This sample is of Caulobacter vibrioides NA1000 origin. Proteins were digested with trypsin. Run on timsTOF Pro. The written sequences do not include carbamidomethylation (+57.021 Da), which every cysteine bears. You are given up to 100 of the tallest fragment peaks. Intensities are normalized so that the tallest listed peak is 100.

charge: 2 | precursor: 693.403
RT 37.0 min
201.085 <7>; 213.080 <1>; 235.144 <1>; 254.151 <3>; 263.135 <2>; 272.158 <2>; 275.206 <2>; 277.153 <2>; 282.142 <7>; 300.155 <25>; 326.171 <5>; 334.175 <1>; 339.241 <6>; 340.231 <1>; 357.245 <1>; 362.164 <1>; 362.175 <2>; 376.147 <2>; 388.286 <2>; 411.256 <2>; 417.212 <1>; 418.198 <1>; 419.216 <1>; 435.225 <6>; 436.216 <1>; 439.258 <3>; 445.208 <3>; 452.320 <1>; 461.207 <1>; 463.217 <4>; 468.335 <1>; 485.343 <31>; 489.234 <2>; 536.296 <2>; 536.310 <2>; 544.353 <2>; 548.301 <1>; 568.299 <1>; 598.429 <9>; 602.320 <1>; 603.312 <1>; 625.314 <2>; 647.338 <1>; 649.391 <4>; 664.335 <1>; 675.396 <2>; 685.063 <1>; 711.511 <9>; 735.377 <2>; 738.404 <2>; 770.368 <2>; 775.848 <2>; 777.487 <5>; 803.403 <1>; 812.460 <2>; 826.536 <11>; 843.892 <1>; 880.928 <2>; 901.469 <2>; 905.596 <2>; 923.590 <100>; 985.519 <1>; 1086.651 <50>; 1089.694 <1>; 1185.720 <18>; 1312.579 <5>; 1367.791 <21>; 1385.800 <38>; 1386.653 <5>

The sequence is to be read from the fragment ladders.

The uncharged mass of the precursor at m/z 693.403 (2+) is 1384.791 Da.

y series, C-terminal end first, starting from the mass of water plus a proton (19.018):
y2 275.206: +256.188 = possibly K + K
y3 388.286: +113.080 = L/I
y4 485.343: +97.057 = P
y5 598.429: +113.086 = L/I
y6 711.511: +113.082 = L/I
y7 826.536: +115.025 = D
y8 923.590: +97.054 = P
y9 1086.651: +163.061 = Y
y10 1185.720: +99.069 = V
MH+ - last y ion: 200.08 = maybe A + E; order not shown

The b ladder begins at 1.007 (a proton) and is read from the N-terminus:
b2 201.085: +200.078 = maybe A + E; order not shown
b3 300.155: +99.070 = V
b4 463.217: +163.062 = Y
b? 901.469: +438.252 = a gap, left open

The steps fix <gap 200.078>VYPDLLPL<gap 256.188>, where a mass stands for residues that they leave open. Mass does not tell L from I, so L stands for either.

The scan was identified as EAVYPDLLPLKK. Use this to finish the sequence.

The gap of 200.078 is EA, calculated 200.080.
The gap of 256.188 is KK, calculated 256.190.
Calculated mass 1384.797 Da; observed 1384.791 Da.

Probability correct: 0.99
Ion assignments: b_2 (201.085) | a_3 (272.158) | y_2 (275.206) | b_3-H2O (282.142) | b_3 (300.155) | int. PDL (326.171) | int. AVY (334.175) | int. YPD (376.147) | y_3 (388.286) | a_4 (435.225) | b_4-H2O (445.208) | int. LPLK (452.320) | b_4 (463.217) | y_4 (485.343) | int. YPDL (489.234) | y_5 (598.429) | int. PDLLPL (649.391) | y_6 (711.511) | b_7-H2O (770.368) | y_7 (826.536) | b_8 (901.469) | y_8 (923.590) | y_9 (1086.651) | y_10 (1185.720) | prec (1385.800)